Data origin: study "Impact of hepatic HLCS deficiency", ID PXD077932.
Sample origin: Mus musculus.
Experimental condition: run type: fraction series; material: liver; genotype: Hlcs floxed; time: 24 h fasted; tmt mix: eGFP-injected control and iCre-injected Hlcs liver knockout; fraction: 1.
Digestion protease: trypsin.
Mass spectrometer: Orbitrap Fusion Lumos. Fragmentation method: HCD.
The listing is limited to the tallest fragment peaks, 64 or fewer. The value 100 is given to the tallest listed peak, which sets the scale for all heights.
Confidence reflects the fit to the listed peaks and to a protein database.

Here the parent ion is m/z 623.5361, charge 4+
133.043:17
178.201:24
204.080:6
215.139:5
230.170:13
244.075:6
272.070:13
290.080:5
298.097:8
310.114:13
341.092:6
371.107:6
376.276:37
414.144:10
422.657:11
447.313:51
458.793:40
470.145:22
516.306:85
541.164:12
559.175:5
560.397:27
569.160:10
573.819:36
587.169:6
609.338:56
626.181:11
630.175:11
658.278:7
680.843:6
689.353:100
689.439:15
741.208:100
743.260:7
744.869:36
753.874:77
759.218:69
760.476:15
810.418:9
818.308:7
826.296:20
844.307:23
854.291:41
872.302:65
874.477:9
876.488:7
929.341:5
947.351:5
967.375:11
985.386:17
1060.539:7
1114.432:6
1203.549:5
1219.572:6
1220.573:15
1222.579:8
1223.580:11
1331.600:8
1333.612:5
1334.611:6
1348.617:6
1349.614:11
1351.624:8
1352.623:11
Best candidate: EC(+57.02)C(+57.02)HGDLLEC(+57.02)ADDRAELAK(+229.16)
Confidence: high, 99%
Modified residues: carbamidomethylation on C2, carbamidomethylation on C3, carbamidomethylation on C10 and a TMT 6/10/11-plex tag on K19
Calculated monoisotopic mass: 2490.1140 Da
Mass error: +0.5 ppm
Explained intensity: 80%
From protein: Albumin (Alb, P07724)
Position in protein: 268-286
Precursor neutral mass: 2490.115 Da
Residues the ladder does not order: E1-C2, C3-H4, G5-D6
Ions assigned: 133.043 [C(cam) immonium], 230.170 [whole tag], 272.070 [b2-H2O], 290.080 [b2], 298.097 [int C(+57.02)H], 310.114 [int HGD], 371.107 [b6-H2O++], 376.276 [y1], 447.313 [y2], 458.793 [y6++], 470.145 [int C(+57.02)HGD], 516.306 [y7++], 559.175 [a4], 560.397 [y3], 569.160 [b4-H2O], 573.819 [y8++], 587.169 [b4], 609.338 [y9++], 626.181 [b5-H2O], 680.843 [y10-NH3++], 689.353 [y10++], 689.439 [y4], 741.208 [b6-H2O], 744.869 [y11-H2O++], 753.874 [y11++], 759.218 [b6], 760.476 [y5], 810.418 [y12++], 844.307 [a7], 854.291 [b7-H2O], 872.302 [b7], 967.375 [b8-H2O], 985.386 [b8], 1114.432 [b9]